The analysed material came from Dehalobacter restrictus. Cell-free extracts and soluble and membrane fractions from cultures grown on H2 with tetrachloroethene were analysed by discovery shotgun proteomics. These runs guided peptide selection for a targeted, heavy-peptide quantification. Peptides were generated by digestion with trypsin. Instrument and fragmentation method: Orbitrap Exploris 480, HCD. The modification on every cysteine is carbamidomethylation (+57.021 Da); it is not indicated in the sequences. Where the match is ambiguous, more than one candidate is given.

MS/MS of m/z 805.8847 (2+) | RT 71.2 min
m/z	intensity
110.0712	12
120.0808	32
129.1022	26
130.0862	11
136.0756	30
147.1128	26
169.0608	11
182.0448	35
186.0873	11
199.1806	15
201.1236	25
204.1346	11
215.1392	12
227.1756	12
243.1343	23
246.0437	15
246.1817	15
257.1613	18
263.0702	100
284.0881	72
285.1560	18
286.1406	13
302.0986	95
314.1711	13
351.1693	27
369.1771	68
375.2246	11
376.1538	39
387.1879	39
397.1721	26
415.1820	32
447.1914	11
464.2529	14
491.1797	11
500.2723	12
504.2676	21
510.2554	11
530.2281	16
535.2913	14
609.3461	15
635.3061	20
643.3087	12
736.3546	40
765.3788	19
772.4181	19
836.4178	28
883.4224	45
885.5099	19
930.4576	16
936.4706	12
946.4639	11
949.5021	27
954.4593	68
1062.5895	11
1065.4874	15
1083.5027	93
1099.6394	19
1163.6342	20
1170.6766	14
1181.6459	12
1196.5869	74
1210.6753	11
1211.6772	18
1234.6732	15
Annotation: {"120.0808": "immonium F", "129.1022": "y1-H2O", "130.0862": "y1-NH3", "147.1128": "y1", "169.0608": "b2-H2O", "199.1806": "int IL-CO", "215.1392": "int LE-CO", "227.1756": "int IL", "243.1343": "int LE", "246.1817": "y2", "284.0881": "b3-H2O", "286.1406": "int GDI", "302.0986": "b3", "314.1711": "int LEA", "375.2246": "y3", "387.1879": "a4", "397.1721": "b4-H2O", "415.1820": "b4", "491.1797": "int TMEE", "504.2676": "y4", "510.2554": "b5-H2O", "635.3061": "y5", "736.3546": "y6", "883.4224": "y7", "954.4593": "y8", "1065.4874": "y9-H2O", "1083.5027": "y9", "1196.5869": "y10"}
Candidates, best first: {"EGDILEAFTMEEVK": 0.99}
Mods: none
Elemental formula: C70H111N15O26S
Bond coverage: 11 of 13
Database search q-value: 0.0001
Residues whose order the peaks leave open: E1-D3